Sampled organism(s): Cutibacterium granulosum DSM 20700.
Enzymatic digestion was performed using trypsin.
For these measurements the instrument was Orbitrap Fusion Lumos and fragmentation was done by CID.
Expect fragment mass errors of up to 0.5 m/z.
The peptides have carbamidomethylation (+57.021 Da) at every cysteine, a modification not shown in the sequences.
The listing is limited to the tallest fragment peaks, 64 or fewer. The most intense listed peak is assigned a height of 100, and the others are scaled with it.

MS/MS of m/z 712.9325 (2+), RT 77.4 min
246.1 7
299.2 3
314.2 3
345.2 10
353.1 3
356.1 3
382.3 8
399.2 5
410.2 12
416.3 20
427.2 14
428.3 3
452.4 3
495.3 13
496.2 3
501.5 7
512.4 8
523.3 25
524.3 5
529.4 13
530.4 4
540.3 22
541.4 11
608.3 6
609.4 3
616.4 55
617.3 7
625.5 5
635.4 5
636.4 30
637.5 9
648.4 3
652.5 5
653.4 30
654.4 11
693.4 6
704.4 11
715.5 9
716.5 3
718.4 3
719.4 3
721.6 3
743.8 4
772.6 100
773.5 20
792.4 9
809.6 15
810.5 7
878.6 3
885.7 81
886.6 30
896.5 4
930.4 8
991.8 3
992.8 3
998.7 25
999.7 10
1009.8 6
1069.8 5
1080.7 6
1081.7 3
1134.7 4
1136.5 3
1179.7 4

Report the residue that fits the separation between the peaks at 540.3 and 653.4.
Spacing 113.1 -> leucine or isoleucine (L/I), residue mass 113.1.

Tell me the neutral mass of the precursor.
1423.850 Da, obtained as 2 × (m/z − 1.00728).

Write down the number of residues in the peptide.
Length: 15 residues.

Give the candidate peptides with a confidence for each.
LGANAILGVSLAVAR (99%)

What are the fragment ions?
246.1: y2, 345.2: y3, 356.1: b4, 410.2: b5-NH3, 416.3: y4, 427.2: b5, 428.3: b5 isotope, 512.4: a6 or y5-NH3, 523.3: b6-NH3, 524.3: b6-NH3 isotope, 529.4: y5, 530.4: y5 isotope, 540.3: b6, 541.4: b6 isotope, 616.4: y6, 617.3: y6 isotope, 625.5: a7, 635.4: b7-H2O, 636.4: b7-NH3, 637.5: b7-NH3 isotope, 653.4: b7, 654.4: b7 isotope, 693.4: b8-NH3, 715.5: y7, 716.5: y7 isotope, 772.6: y8, 773.5: y8 isotope, 792.4: b9-NH3, 809.6: b9, 810.5: b9 isotope, 878.6: b10-H2O, 885.7: y9, 886.6: y9 isotope, 896.5: b10, 998.7: y10, 999.7: y10 isotope, 1009.8: b11, 1069.8: y11, 1080.7: b12, 1081.7: b12 isotope, 1179.7: b13

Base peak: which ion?
Identity of m/z 772.6: y8 - the last 8 residues (GVSLAVAR), charge 1+.

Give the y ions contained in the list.
y2, y3, y4, y5, y6, y7, y8, y9, y10 and y11.

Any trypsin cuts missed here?
It has none.

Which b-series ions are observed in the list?
b4, b5, b6, b7, b9, b10, b11, b12 and b13.